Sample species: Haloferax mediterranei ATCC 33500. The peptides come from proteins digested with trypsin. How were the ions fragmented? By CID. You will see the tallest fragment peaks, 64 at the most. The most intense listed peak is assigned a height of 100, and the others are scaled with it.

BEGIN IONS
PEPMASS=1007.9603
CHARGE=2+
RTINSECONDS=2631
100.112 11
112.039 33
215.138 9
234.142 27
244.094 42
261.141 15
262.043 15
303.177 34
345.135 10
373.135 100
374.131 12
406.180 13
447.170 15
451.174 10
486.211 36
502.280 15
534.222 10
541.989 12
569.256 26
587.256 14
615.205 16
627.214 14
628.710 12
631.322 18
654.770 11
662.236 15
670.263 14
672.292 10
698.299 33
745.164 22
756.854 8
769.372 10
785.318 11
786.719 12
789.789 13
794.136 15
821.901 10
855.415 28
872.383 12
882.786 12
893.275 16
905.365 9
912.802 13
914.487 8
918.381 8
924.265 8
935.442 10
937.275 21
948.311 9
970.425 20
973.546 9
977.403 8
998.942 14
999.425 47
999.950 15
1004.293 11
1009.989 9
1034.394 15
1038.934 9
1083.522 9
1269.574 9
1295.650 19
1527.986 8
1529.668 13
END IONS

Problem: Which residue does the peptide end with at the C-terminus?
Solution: The residue is arginine (R).

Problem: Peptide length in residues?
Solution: Length: 18 residues.

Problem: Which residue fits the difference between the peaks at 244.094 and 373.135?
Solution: Observed difference: 129.041. Matching residue: glutamate (E). Residue mass: 129.043.

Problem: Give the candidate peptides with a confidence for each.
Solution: [+42.0106]-SNEITESEIDSHEAQAGR - 99%

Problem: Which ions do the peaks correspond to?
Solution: internal-IT (215.138), b2 (244.094), y3 (303.177), a3 (345.135), b3 (373.135), internal-TESE (447.170), b4 (486.211), y5 (502.280), b5-18 (569.256), b5 (587.256), y6 (631.322), b6-18 (698.299), b7-18 (785.318), y15^2+ (821.901), y8 (855.415), y9 (970.425), prec-18^2+ (998.942), prec-17^2+ (999.425), y10 (1083.522), y14 (1529.668)

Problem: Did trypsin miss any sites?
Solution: None were missed.

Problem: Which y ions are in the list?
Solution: y3, y5, y6, y8, y9, y10, y14 and y15.

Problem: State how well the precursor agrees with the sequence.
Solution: Calculation gives m/z 1007.9511, hence an error of +9.2 ppm.

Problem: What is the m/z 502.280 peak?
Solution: Peak m/z 502.280 -> y5: the last 5 residues (AQAGR), charge 1+.